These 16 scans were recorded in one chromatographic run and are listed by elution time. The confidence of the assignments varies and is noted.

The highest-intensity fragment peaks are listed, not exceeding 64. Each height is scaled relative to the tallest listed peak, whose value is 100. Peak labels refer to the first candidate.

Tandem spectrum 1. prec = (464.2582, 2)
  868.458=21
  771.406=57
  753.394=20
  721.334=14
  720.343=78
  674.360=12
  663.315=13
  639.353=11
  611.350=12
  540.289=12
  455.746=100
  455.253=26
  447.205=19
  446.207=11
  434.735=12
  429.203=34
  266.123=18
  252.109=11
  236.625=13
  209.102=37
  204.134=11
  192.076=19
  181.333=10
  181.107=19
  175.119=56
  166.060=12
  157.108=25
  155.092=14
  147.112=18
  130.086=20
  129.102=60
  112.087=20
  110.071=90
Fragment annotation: 175.119 is y1; 674.360 is y6; 771.406 is y7; 540.289 is b5; 639.353 is b6; 753.394 is b7; 157.108 is y1-H2O; 455.253 is precursor-H2O 2+; 455.746 is precursor-NH3 2+; 112.087 is imm(R-NH3)
Top hit: RPAQSVNR
Certainty: highly likely, 90%
Mass error: -3.0 ppm
Matched intensity: 37%
Taxon: Homo sapiens

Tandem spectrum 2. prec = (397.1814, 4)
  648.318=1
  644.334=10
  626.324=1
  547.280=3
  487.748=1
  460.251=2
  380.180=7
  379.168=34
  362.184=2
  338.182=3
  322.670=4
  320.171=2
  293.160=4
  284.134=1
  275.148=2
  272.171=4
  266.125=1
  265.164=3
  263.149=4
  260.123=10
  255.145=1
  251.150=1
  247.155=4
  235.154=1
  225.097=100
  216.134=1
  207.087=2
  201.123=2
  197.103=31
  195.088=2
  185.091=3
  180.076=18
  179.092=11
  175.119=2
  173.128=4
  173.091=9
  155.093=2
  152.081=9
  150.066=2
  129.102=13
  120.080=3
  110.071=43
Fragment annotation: no assignments
Top hit: unknown

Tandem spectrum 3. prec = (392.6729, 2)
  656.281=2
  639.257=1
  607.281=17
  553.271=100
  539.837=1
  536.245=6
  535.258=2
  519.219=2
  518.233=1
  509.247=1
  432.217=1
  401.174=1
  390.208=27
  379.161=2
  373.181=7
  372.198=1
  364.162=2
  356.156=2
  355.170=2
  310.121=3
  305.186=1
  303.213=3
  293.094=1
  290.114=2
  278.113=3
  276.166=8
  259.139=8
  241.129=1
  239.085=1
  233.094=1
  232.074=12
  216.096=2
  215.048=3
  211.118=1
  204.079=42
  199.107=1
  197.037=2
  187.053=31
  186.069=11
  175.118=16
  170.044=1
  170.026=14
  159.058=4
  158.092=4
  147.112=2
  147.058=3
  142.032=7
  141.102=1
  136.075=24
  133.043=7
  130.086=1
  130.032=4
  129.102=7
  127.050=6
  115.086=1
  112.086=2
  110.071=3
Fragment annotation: no assignments
Top hit: unidentified

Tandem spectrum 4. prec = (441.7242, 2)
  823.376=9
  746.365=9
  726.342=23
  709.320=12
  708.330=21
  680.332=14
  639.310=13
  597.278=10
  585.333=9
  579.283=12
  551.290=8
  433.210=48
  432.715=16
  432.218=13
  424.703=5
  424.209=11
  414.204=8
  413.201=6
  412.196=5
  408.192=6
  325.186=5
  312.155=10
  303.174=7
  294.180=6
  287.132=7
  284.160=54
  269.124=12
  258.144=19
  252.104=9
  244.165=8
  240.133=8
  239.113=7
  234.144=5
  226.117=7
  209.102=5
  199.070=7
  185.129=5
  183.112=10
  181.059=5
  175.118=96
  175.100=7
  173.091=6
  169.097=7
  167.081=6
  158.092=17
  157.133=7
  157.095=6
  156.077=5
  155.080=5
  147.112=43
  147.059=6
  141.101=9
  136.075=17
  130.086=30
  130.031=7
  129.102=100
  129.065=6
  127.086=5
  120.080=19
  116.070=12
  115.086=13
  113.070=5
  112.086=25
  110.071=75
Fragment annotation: 175.118 is y1; 639.310 is y5; 726.342 is y6; 432.218 is b4; 579.283 is b5; 708.330 is b6; 158.092 is y1-NH3; 287.132 is y2-NH3; 709.320 is y6-NH3; 414.204 is b4-H2O; 551.290 is a5; 680.332 is a6; 432.715 is precursor-H2O 2+; 433.210 is precursor-NH3 2+; 112.086 is imm(R-NH3); 120.080 is imm(F)
Top hit: RSTSFER
Certainty: highly likely, 90%
Mass error: -1.9 ppm
Matched intensity: 36%
Taxon: Homo sapiens

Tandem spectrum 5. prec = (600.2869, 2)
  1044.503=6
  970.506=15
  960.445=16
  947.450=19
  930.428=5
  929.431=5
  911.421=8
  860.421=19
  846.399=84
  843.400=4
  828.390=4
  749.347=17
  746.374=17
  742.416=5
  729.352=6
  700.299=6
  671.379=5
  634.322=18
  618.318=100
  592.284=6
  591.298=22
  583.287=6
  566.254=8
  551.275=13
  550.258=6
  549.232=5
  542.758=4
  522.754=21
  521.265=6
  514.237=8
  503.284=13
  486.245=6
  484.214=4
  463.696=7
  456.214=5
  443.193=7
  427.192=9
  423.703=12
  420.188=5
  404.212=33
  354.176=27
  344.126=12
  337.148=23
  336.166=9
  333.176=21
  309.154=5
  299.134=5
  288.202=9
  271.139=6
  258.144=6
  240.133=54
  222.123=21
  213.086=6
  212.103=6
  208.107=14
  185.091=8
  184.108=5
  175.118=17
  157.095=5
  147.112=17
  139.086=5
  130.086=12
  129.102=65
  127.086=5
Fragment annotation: no assignments
Top hit: unknown

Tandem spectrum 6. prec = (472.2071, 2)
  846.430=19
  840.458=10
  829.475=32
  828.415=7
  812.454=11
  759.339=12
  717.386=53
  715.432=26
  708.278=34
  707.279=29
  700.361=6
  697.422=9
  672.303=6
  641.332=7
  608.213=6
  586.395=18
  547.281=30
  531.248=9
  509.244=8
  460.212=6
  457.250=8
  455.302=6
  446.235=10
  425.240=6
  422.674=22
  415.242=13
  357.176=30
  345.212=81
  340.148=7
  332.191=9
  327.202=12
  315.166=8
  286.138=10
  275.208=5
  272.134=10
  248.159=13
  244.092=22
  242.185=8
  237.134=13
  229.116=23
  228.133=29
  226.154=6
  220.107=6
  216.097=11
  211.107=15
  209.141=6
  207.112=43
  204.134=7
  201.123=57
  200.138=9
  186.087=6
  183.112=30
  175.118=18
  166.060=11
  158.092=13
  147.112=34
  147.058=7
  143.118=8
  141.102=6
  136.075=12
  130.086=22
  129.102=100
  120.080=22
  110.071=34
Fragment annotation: no assignments
Top hit: no reliable match

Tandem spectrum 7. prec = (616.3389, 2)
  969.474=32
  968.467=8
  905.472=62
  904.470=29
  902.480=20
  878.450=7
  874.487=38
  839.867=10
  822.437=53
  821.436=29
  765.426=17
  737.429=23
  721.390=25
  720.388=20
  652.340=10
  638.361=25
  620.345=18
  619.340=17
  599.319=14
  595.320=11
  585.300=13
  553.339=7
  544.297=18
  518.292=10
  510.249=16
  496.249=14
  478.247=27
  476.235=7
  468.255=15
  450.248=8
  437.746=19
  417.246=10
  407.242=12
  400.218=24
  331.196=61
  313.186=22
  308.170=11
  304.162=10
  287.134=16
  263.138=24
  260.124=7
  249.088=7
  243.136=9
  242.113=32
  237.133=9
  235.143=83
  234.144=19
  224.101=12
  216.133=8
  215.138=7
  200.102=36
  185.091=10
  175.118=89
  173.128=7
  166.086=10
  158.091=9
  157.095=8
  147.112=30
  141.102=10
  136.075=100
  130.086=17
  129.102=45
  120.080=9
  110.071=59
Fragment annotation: no assignments
Top hit: unassigned
Some peaks fit a peptide that may have been co-isolated: YVM[Oxidation]TTTTLER, 2+, precursor 615.80. Ions: 175.118 is y1; 263.138 is b2; 304.162 is y2; 417.246 is y3; 518.292 is y4; 619.340 is y5; 720.388 is y6; 821.436 is y7; 968.467 is y8

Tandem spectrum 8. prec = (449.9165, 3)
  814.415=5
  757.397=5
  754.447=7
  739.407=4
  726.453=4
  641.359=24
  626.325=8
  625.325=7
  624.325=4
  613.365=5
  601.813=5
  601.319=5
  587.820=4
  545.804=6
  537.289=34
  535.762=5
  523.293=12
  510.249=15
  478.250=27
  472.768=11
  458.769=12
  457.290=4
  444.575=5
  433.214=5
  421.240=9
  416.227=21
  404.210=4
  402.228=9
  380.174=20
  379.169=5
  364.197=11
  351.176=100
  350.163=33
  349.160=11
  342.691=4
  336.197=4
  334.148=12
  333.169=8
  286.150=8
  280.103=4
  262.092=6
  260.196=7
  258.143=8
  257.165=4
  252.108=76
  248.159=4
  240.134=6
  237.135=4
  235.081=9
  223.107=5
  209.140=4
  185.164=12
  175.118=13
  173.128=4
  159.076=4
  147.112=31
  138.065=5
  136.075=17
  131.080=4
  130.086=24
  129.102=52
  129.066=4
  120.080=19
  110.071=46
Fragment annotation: 147.112 is y1; 404.210 is y3; 286.150 is b4 2+; 342.691 is b5 2+; 416.227 is b6 2+; 472.768 is b7 2+; 537.289 is b8 2+; 601.319 is b9 2+; 129.102 is y1-H2O; 130.086 is y1-NH3; 258.143 is y2-NH3; 814.415 is b6-NH3; 120.080 is imm(F)
Top hit: RREELFIEQK
Certainty: highly likely, 90%
Mass error: -2.2 ppm
Matched intensity: 26%
Taxon: Homo sapiens

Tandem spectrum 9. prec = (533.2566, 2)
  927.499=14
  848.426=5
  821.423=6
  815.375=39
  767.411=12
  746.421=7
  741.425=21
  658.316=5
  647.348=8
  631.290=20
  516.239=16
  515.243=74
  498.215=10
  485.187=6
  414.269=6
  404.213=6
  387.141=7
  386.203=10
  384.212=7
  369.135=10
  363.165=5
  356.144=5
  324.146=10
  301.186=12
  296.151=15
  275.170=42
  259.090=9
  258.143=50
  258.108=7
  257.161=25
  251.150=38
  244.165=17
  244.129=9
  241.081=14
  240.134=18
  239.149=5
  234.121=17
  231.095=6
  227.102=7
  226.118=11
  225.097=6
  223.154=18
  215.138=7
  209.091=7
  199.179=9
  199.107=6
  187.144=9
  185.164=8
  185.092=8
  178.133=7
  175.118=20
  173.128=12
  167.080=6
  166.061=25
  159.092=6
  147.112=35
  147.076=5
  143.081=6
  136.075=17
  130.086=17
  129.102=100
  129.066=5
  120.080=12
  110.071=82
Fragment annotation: no assignments
Top hit: not identified

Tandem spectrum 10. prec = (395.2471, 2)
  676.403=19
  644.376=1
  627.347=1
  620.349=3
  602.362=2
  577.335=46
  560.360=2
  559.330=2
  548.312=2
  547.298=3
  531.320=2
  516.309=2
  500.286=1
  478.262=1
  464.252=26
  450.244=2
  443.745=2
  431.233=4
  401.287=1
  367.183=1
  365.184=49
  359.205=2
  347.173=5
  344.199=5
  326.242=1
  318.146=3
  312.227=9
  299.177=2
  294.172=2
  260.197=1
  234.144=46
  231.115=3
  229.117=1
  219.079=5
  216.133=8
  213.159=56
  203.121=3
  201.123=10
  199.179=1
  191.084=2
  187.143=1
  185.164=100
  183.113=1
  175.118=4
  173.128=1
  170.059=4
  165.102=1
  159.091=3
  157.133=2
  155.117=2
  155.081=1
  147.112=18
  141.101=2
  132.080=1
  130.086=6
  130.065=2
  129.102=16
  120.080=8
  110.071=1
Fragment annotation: 147.112 is y1; 234.144 is y2; 365.184 is y3; 464.252 is y4; 577.335 is y5; 676.403 is y6; 213.159 is b2; 326.242 is b3; 129.102 is y1-H2O; 130.086 is y1-NH3; 216.133 is y2-H2O; 347.173 is y3-H2O; 559.330 is y5-H2O; 185.164 is a2; 191.084 is internal MS-CO; 203.121 is internal VM-CO; 219.079 is internal MS; 231.115 is internal VM; 312.227 is internal VIV; 318.146 is internal VMS; 344.199 is internal IVM; 431.233 is internal IVMS
Top hit: IVIVMSK
Certainty: highly likely, 90%
Mass error: -4.2 ppm
Matched intensity: 85%

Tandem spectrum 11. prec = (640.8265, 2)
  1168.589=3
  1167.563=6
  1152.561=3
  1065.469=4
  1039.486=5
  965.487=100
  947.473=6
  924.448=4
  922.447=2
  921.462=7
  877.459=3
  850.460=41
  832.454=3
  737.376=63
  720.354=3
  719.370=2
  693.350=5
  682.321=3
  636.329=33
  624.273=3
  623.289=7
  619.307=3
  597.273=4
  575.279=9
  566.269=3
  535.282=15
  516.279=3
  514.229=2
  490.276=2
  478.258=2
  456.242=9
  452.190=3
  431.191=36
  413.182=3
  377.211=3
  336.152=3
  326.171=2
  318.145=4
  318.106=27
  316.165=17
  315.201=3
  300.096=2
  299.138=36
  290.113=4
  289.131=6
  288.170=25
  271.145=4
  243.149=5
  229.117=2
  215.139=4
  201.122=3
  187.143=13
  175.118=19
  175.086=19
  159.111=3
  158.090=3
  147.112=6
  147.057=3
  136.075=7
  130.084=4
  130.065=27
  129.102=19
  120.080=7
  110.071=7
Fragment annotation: no assignments
Top hit: unidentified

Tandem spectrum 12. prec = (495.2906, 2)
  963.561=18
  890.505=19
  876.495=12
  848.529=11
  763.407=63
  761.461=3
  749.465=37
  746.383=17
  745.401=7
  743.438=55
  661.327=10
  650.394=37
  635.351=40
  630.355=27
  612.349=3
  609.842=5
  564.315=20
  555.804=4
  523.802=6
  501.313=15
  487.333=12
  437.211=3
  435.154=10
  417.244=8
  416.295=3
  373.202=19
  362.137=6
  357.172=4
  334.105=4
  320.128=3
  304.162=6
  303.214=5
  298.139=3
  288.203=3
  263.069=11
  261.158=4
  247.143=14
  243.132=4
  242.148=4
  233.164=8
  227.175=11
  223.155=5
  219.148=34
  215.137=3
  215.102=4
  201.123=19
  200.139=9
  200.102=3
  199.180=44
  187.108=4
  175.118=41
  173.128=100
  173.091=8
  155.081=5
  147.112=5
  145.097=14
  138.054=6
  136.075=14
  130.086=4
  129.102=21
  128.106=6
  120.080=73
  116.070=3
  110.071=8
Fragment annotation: no assignments
Top hit: unknown
Some peaks fit a peptide that may have been co-isolated: TVTAM[Oxidation]DVVYALKR, 3+, precursor 494.94. Ions: 175.118 is y1; 201.123 is b2; 303.214 is y2; 416.295 is y3; 487.333 is y4; 650.394 is y5; 749.465 is y6; 963.561 is y8

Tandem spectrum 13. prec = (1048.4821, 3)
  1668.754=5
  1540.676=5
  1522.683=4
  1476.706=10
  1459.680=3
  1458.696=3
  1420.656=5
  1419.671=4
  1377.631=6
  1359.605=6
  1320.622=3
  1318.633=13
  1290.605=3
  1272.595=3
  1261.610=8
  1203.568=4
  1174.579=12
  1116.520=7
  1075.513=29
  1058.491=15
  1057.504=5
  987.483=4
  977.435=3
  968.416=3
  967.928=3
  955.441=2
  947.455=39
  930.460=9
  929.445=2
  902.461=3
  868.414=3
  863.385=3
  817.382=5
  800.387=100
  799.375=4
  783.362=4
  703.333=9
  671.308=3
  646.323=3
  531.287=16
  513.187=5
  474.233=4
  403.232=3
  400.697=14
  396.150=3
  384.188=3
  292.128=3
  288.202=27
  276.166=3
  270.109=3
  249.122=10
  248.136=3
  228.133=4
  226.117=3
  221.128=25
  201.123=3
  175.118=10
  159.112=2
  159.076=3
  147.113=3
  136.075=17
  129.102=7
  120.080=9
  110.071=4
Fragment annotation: no assignments
Top hit: none found

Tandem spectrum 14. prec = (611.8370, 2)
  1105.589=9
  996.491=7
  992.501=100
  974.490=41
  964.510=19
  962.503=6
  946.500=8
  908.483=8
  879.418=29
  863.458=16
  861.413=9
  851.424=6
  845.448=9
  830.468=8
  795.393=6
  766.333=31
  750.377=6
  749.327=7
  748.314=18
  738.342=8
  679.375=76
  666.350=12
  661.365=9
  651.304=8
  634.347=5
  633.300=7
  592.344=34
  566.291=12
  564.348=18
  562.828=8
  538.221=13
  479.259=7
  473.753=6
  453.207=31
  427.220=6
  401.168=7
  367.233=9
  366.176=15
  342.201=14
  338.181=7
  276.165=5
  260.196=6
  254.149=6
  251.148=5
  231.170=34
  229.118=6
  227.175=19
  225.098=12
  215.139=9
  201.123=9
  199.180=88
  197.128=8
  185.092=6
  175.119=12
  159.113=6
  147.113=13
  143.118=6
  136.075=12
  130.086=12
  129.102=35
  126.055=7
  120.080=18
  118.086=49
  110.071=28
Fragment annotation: no assignments
Top hit: unknown

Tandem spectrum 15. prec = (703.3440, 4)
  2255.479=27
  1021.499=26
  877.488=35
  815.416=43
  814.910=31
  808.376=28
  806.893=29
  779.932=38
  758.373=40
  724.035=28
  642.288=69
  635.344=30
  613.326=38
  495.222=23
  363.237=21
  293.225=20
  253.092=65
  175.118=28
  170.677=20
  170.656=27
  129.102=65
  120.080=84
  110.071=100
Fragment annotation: no assignments
Top hit: no reliable match

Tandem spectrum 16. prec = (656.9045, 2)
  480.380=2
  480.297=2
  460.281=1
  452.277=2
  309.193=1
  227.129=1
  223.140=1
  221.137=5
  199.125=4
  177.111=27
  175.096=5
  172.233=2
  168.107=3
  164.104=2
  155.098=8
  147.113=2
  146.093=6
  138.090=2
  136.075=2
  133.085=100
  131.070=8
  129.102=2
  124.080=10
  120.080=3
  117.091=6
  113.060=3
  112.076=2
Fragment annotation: no assignments
Top hit: unidentified

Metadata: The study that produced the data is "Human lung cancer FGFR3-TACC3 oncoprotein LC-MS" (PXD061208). Origin (species): Homo sapiens. Sample conditions: strain: A549; material: cell lysate immunoprecipitate; genotype: FGFR3 overexpression; extract: anti-FLAG immunoprecipitation. Protein digestion was performed with trypsin. How were the spectra acquired? On Orbitrap Exploris 480, using HCD.